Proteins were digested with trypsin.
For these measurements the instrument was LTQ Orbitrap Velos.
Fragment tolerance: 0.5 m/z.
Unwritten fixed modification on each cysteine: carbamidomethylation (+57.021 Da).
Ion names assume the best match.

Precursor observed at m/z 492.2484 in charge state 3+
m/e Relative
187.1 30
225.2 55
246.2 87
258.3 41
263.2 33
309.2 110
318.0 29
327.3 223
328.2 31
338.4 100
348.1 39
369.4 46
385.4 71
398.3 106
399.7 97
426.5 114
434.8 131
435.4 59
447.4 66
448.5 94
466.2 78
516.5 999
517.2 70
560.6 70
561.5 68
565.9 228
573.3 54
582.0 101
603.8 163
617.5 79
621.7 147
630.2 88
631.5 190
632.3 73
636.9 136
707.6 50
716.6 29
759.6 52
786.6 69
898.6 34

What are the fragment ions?
246.2: y2
448.5: y4
385.4: y7++
434.8: y8++
516.5: y9++
565.9: y10++
630.2: y11++
327.3: b3-H2O

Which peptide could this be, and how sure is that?
1) ESQVYVHALSDAR (prob. 99%)